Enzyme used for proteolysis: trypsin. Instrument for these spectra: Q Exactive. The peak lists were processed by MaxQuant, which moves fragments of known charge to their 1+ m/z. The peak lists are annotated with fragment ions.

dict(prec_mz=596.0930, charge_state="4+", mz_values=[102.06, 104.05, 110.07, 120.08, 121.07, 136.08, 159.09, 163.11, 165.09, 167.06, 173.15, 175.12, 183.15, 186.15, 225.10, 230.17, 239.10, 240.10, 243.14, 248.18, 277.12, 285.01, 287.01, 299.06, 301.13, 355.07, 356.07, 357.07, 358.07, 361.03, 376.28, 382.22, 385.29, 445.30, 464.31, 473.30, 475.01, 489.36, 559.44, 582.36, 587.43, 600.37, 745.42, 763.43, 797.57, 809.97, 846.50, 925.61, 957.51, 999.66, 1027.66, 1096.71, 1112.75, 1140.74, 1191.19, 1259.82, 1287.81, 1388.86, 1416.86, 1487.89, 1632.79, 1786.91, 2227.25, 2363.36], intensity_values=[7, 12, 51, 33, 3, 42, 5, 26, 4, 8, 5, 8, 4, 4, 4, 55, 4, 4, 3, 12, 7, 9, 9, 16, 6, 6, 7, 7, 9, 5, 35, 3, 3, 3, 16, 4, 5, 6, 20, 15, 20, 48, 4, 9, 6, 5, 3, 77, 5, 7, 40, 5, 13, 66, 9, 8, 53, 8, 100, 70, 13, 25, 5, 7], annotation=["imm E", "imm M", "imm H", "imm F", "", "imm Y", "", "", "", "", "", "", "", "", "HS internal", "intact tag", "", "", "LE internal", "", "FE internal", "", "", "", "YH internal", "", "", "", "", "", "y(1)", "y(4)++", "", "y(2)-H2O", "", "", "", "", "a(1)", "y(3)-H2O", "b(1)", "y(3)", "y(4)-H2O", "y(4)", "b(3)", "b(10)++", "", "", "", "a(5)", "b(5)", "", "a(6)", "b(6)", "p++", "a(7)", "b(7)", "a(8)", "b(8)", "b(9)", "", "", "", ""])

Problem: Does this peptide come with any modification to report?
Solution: Yes (a TMT 6/10/11-plex tag on the N-terminus, a TMT 6/10/11-plex tag on K1 and a TMT 6/10/11-plex tag on K14).

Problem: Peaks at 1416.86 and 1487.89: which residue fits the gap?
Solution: Observed difference: 71.03. Matching residue: alanine (A). Residue mass: 71.04.

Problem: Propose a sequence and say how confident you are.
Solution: [TMT6plex]-K[TMT6plex]PLETLFEAMYHSK[TMT6plex], 99%

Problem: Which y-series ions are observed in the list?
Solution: y1, y3 and y4.

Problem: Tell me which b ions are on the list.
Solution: b1, b3, b5, b6, b7, b8, b9 and b10.

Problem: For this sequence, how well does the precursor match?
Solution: That is an error of -0.2 ppm, since the calculated m/z is 596.0931.

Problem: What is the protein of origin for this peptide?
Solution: RNA-directed DNA polymerase (H16_A2488, Q0K8U5), residues 14 to 27.